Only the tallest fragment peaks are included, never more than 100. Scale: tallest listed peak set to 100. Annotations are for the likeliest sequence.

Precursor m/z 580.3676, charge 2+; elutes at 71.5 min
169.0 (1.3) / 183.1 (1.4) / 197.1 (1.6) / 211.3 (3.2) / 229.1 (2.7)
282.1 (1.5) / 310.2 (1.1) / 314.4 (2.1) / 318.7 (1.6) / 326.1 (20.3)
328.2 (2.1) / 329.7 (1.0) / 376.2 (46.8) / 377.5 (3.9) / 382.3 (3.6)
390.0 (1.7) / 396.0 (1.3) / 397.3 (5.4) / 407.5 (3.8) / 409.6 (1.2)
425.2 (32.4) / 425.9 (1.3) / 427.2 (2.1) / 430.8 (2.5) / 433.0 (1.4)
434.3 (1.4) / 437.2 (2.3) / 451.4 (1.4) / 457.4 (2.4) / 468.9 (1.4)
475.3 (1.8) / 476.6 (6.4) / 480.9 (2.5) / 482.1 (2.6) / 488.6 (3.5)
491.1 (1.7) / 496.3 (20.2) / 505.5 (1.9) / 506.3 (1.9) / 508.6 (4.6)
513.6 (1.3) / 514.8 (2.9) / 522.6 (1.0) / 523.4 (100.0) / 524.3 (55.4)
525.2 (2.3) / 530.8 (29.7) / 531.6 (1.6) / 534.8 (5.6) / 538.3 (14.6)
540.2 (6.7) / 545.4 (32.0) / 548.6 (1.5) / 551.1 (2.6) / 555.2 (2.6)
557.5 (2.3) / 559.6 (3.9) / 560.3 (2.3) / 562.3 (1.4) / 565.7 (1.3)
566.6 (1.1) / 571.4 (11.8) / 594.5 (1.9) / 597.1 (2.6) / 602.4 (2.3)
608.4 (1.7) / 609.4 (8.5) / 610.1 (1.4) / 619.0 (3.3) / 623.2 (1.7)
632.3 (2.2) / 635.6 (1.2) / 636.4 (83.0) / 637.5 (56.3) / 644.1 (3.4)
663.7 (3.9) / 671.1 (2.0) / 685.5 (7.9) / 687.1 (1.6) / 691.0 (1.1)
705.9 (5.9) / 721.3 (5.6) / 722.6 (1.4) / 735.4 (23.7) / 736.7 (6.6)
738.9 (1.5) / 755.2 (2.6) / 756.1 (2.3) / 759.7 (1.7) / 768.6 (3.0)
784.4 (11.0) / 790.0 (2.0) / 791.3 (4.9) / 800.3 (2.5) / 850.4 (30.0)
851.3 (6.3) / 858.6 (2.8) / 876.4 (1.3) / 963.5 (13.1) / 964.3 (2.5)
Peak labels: y_1 (376.2), b_4 (425.2), a_5 (496.3), y_2 (523.4), y_7++ (530.8), precursor-H2O++ (571.4), a_6 (609.4), y_3 (636.4), y_4 (735.4), b_7 (784.4), y_5 (850.4), y_5 13C (851.3), y_6 (963.5)
Candidate: VPLDVIFK[TMT6plex]
How sure: confident, 99%
Calculated mass: 1158.7215 Da | Protein: Lysosome-associated membrane glycoprotein 2 (Lamp2, P17047) | Organism: Mus musculus | Order not fixed by the main ion series: none

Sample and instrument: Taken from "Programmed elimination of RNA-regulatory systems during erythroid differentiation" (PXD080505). The study covers Homo sapiens and Mus musculus. The study asks how the CTLH (GID) ubiquitin ligase complex, directed by YPEL5, eliminates RNA-regulatory proteins during late erythropoiesis. These runs are the 12 basic reversed-phase fractions of one TMT-multiplexed proteomics experiment on sorted blood reticulocytes, apparently comparing mice deficient in UBE2H or MAEA (CTLH pathway components) with controls. Protease: trypsin. Fragmented by CID. Fragment tolerance: 0.5 m/z.